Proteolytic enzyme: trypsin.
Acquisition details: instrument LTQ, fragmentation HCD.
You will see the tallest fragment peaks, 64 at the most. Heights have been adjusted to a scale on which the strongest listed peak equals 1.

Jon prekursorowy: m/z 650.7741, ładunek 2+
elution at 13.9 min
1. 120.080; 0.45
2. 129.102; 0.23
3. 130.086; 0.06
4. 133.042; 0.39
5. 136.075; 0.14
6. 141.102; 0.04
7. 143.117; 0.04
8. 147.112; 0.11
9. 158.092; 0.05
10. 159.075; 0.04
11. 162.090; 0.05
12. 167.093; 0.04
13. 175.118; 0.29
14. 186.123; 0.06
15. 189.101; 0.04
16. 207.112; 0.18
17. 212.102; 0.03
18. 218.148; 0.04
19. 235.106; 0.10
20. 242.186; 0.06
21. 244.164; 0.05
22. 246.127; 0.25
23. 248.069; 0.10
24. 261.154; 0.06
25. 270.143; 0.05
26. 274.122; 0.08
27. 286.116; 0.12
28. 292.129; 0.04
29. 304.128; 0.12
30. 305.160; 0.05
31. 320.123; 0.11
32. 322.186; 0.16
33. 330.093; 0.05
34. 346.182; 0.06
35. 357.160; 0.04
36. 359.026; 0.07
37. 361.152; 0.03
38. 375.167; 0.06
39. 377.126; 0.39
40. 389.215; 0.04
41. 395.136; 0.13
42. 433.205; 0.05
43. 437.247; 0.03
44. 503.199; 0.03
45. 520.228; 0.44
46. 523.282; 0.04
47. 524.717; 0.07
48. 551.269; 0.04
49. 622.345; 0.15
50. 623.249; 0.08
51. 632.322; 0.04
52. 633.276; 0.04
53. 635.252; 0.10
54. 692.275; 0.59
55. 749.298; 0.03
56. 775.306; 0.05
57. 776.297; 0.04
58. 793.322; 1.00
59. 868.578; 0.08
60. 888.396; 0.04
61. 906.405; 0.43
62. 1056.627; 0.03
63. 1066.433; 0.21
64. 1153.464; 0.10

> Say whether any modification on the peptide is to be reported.
Yes. Mods: carbamidomethylation on C3 and propionamide on C8.

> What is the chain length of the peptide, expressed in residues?
11 amino acid residues.

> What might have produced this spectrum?
FSC(+57.02)LTGDC(+71.04)GNR
ID confidence: high

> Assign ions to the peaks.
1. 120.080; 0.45 imm. F
2. 129.102; 0.23 ?
3. 130.086; 0.06 ?
4. 133.042; 0.39 imm. C(cam)
5. 136.075; 0.14 ?
6. 141.102; 0.04 ?
7. 143.117; 0.04 ?
8. 147.112; 0.11 ?
9. 158.092; 0.05 y1-NH3
10. 159.075; 0.04 TG internal
11. 162.090; 0.05 ?
12. 167.093; 0.04 ?
13. 175.118; 0.29 y1
14. 186.123; 0.06 ?
15. 189.101; 0.04 ?
16. 207.112; 0.18 a2
17. 212.102; 0.03 ?
18. 218.148; 0.04 ?
19. 235.106; 0.10 b2
20. 242.186; 0.06 ?
21. 244.164; 0.05 ?
22. 246.127; 0.25 C(+57.02)L-CO internal
23. 248.069; 0.10 SC(+57.02) internal
24. 261.154; 0.06 ?
25. 270.143; 0.05 ?
26. 274.122; 0.08 C(+57.02)L internal
27. 286.116; 0.12 ?
28. 292.129; 0.04 ?
29. 304.128; 0.12 ?
30. 305.160; 0.05 ?
31. 320.123; 0.11 ?
32. 322.186; 0.16 ?
33. 330.093; 0.05 ?
34. 346.182; 0.06 y3
35. 357.160; 0.04 C(+57.02)LT-H2O internal
36. 359.026; 0.07 ?
37. 361.152; 0.03 SC(+57.02)L internal
38. 375.167; 0.06 C(+57.02)LT internal
39. 377.126; 0.39 b3-H2O
40. 389.215; 0.04 ?
41. 395.136; 0.13 b3
42. 433.205; 0.05 ?
43. 437.247; 0.03 ?
44. 503.199; 0.03 y4-NH3
45. 520.228; 0.44 y4
46. 523.282; 0.04 ?
47. 524.717; 0.07 y9-H2O^2
48. 551.269; 0.04 ?
49. 622.345; 0.15 ?
50. 623.249; 0.08 ?
51. 632.322; 0.04 ?
52. 633.276; 0.04 ?
53. 635.252; 0.10 y5
54. 692.275; 0.59 y6
55. 749.298; 0.03 ?
56. 775.306; 0.05 y7-H2O
57. 776.297; 0.04 y7-NH3
58. 793.322; 1.00 y7
59. 868.578; 0.08 ?
60. 888.396; 0.04 y8-H2O
61. 906.405; 0.43 y8
62. 1056.627; 0.03 ?
63. 1066.433; 0.21 y9
64. 1153.464; 0.10 y10